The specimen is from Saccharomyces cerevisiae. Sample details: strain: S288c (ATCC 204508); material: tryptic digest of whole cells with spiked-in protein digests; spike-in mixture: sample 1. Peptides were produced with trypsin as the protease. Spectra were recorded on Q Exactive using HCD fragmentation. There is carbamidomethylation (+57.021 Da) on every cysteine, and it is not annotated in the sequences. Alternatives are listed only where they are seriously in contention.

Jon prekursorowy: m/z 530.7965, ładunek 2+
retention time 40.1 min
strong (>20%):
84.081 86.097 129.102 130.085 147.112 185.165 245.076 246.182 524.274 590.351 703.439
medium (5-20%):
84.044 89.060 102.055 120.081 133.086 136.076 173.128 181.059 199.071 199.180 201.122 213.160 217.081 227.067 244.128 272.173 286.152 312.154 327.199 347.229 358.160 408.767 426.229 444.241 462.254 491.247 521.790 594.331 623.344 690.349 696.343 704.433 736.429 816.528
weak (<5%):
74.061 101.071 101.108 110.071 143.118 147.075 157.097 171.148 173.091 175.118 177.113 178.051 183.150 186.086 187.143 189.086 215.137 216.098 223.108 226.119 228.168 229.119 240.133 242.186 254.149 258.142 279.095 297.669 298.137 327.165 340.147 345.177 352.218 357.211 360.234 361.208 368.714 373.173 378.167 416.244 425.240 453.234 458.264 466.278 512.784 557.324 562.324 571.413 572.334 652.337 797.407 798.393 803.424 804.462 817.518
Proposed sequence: EDIIKDTVK
Confidence: near certain, 99%
Modifications: none | Molecular formula: C46H81N11O17 | Theoretical neutral mass: 1059.5812 Da | Precursor error: -2.6 ppm | Intensity explained: 61% | Bonds covered: 8 of 8 | Neutral mass: 1059.578 Da | Order not fixed by the main ion series: none
Interpreted peaks: 147.112 is y1, 246.182 is y2, 347.229 is y3, 462.254 is y4, 590.351 is y5, 703.439 is y6, 352.218 is y6++, 816.528 is y7, 408.767 is y7++, 466.278 is y8++, 245.076 is b2, 358.160 is b3, 129.102 is y1-H2O, 130.085 is y1-NH3, 444.241 is y4-H2O, 572.334 is y5-H2O, 227.067 is b2-H2O, 340.147 is b3-H2O, 453.234 is b4-H2O, 696.343 is b6-H2O, 797.407 is b7-H2O, 798.393 is b7-NH3, 102.055 is a1, 217.081 is a2, 521.790 is parent-H2O++, 173.128 is internal TV-CO, 201.122 is internal TV, 229.119 is internal DI, 242.186 is internal IK, 244.128 is internal KD, 327.165 is internal KDT-H2O, 345.177 is internal KDT, 357.211 is internal IKD, 458.264 is internal IKDT, 74.061 is imm T, 84.044 is imm E-H2O, 84.081 is imm K-NH3, 86.097 is imm L/I, 101.108 is imm K